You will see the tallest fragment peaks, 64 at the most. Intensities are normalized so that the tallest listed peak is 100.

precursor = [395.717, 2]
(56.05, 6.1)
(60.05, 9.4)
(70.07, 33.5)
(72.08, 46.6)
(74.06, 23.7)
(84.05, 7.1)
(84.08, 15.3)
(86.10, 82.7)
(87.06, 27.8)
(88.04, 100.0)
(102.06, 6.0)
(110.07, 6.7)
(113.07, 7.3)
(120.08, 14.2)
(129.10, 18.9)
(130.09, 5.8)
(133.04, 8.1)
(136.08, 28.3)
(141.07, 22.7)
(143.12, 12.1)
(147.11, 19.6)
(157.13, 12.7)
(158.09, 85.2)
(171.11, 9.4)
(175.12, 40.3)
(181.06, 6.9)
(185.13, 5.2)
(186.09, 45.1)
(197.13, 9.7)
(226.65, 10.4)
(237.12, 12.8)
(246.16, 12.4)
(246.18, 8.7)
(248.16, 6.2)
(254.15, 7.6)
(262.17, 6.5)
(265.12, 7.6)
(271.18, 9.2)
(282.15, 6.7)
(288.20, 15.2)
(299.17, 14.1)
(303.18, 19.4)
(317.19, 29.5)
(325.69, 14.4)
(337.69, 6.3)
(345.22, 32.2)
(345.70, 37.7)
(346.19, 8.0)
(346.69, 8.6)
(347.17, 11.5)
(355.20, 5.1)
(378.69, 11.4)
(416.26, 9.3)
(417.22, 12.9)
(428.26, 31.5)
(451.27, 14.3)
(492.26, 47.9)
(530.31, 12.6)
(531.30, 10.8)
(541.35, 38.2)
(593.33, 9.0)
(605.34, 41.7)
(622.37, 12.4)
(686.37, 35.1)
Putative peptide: NALM(+15.99)GLR - near certain, 99%
Mods: oxidation on M4
Theoretical neutral mass: 789.4167 Da
Share of listed intensity explained: 42%
Cleavages seen: 5 of 6
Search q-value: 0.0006
Organism: Saccharomyces cerevisiae
Observed mass: 789.419 Da
Residues the ladder does not order: N1-A2
Fragment annotation: imm L/I = 86.10, a1 = 87.06, a2 = 158.09, y1 = 175.12, b2 = 186.09, a3 = 271.18, b3-NH3 = 282.15, y2 = 288.20, b3 = 299.17, y5^2 = 303.18, y3 = 345.22, y4-CH4SO = 428.26, y4 = 492.26, y5-CH4SO = 541.35, y5 = 605.34

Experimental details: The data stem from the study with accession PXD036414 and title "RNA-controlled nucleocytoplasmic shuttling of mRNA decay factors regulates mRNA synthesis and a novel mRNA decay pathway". This sample is of Saccharomyces cerevisiae origin. Sample conditions: treatment: anti-FLAG pull-down (bait Xrn1-FLAG); extract: SDS-PAGE in-gel tryptic digest. The digestion used trypsin. Instrument used: Q Exactive. Fragmentation used: HCD.